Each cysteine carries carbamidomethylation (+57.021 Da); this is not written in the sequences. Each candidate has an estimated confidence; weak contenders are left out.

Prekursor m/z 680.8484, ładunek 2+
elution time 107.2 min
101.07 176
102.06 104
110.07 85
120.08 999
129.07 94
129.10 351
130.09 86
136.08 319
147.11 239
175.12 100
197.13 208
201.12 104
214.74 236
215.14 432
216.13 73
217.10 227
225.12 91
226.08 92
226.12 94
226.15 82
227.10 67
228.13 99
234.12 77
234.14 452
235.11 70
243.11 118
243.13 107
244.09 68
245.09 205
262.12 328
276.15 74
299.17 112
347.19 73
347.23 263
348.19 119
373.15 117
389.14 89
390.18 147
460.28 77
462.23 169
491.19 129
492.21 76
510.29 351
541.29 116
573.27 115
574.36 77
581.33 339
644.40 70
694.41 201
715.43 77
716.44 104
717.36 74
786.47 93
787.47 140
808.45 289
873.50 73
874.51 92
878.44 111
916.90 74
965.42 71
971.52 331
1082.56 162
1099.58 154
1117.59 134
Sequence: FNQYNLAYISK
Confidence in the match: 99%
PTMs: none
Monoisotopic mass: 1359.6823 Da
Precursor error: -0.0 ppm
Matched intensity: 63%
Bond coverage: 9 of 10
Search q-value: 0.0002
Measured neutral mass: 1359.682 Da
Residues the ladder does not order: F1-N2
Assigned peaks:
mz,ion
147.11,y1
234.14,y2
347.23,y3
510.29,y4
581.33,y5
694.41,y6
808.45,y7
971.52,y8
1099.58,y9
262.12,b2
390.18,b3
129.10,y1-H2O
130.09,y1-NH3
216.13,y2-H2O
1082.56,y9-NH3
541.29,y9-H2O²⁺
245.09,b2-NH3
373.15,b3-NH3
234.12,a2
201.12,int IS
228.13,int NL
235.11,int AY
243.11,int NQ
299.17,int NLA
348.19,int LAY
462.23,int YNLA
101.07,imm. Q
120.08,imm. F
136.08,imm. Y

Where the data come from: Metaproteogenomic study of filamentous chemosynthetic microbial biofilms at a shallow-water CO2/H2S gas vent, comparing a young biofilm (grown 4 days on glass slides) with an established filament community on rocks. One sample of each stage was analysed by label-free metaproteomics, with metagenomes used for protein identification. Experimental condition: organism: microbial mat metagenome (Epsilon- and Gammaproteobacteria); material: filamentous microbial biofilm; setting: shallow-water marine gas vent, about 3 m depth; extract: total protein, Laemmli buffer and urea, in-gel trypsin digest; method: label-free nanoLC-MS/MS, C18, Q Exactive HF, data-dependent acquisition. Proteolysis was carried out with trypsin.